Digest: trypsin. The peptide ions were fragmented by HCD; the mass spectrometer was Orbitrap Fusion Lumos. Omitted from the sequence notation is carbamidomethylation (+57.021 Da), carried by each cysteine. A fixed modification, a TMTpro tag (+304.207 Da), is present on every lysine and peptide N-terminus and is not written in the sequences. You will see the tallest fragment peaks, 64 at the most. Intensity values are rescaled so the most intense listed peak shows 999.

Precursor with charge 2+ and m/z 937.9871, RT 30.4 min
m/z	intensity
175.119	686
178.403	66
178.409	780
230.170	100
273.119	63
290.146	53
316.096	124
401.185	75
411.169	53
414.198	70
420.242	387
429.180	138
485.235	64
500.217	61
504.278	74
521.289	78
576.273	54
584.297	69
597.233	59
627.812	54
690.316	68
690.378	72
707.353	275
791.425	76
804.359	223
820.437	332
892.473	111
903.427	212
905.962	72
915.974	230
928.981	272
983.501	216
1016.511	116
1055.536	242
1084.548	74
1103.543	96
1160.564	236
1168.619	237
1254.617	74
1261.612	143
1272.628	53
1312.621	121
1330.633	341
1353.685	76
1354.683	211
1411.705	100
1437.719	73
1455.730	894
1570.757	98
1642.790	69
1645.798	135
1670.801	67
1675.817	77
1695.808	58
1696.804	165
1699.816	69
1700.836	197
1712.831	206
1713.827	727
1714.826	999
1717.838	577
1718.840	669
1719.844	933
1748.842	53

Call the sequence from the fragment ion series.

With a charge of 2+, the precursor at m/z 937.9871 amounts to 1873.960 Da as a neutral molecule.

Take water plus a proton (19.018) as the start and read the y series from the C-terminus:
y1 175.119: +156.101 = R
y2 290.146: +115.027 = D
y4 504.278: +214.132 = perhaps L/I + T (order unknown)
y6 690.378: +186.100 = perhaps S + V (order unknown)
y7 791.425: +101.047 = T
y8 892.473: +101.048 = T
y9 1055.536: +163.063 = Y
y10 1168.619: +113.083 = L/I
y 1354.683: +186.064 = perhaps W, or A + D, or E + G (order unknown)
y 1455.730: +101.047 = T
From the last y ion to the intact peptide (MH+): 419.24 = D with the terminal +304.21

b ladder, starting at 1.007 for a proton, read from the N-terminus:
b1 420.242: +419.235 = D with the terminal +304.21
b2 521.289: +101.047 = T
b 707.353: +186.064 = perhaps W, or A + D, or E + G (order unknown)
b 820.437: +113.084 = L/I
b 983.501: +163.064 = Y
b 1084.548: +101.047 = T
b 1272.628: +188.080 = perhaps G + M, or S + T (order unknown)

b 1272.628 plus y 690.378 differs from the neutral mass plus two protons by 87.03 = S
b 1272.628 plus y 504.278 differs from the neutral mass plus two protons by 99.07 = V

So far the sequence reads DT[186.064 Da]LYTTSV[214.132 Da]DR, with masses in place of the unread parts. Mass does not tell L from I, so L stands for either.

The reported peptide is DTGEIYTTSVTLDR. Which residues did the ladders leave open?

186.064 = GE (calculated 186.064)
214.132 = TL (calculated 214.132)
Total: 1873.959 Da calculated, 1873.960 Da from the precursor.

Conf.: 99%
Labelled peaks: y1 at 175.119, y2 at 290.146, y4 at 504.278, y6 at 690.378, y7 at 791.425, y8 at 892.473, y9 at 1055.536, y10 at 1168.619, y12 at 1354.683, y13 at 1455.730, b1 at 420.242, b2 at 521.289, b4 at 707.353, b5 at 820.437, b6 at 983.501, b7 at 1084.548, b9 at 1272.628, y2-NH3 at 273.119, y13-H2O at 1437.719, b9-H2O at 1254.617, b10-H2O at 1353.685, p-H2O^2 at 928.981